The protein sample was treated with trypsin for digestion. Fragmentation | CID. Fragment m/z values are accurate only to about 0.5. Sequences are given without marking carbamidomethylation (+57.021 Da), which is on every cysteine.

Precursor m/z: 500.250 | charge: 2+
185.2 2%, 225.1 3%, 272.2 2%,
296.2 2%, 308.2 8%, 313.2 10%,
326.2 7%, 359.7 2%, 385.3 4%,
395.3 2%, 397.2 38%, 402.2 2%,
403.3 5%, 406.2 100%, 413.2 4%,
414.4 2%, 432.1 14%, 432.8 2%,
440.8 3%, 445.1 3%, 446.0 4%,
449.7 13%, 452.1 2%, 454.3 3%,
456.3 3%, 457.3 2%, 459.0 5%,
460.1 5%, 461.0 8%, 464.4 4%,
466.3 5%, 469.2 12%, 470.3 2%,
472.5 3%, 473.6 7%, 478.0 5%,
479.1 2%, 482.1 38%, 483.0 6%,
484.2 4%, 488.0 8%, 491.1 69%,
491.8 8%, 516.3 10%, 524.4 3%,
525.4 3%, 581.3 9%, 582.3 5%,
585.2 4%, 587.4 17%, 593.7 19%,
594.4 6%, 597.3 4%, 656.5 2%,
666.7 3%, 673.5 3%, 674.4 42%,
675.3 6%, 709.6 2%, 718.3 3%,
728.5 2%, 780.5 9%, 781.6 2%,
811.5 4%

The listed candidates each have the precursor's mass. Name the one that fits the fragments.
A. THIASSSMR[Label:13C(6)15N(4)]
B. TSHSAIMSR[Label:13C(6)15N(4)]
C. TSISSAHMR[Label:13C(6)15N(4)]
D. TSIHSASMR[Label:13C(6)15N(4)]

Best fit: B
Totals of matched b and y ions: 4 for A, 14 for B, 5 for C and 6 for D.

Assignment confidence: high, 99%
Peak assignments: 185.2 y1+; 272.2 y2+; 308.2 b3-H2O+; 326.2 b3+; 395.3 b4-H2O+; 397.2 y7-H2O++; 403.3 y3+; 406.2 y7++; 413.2 b4+; 449.7 y8++; 456.3 a5+; 466.3 b5-H2O+; 484.2 b5+; 491.1 p-H2O++; 516.3 y4+; 587.4 y5+; 597.3 b6+; 656.5 y6-H2O+; 674.4 y6+; 675.3 y6+ isotope; 728.5 b7+; 811.5 y7+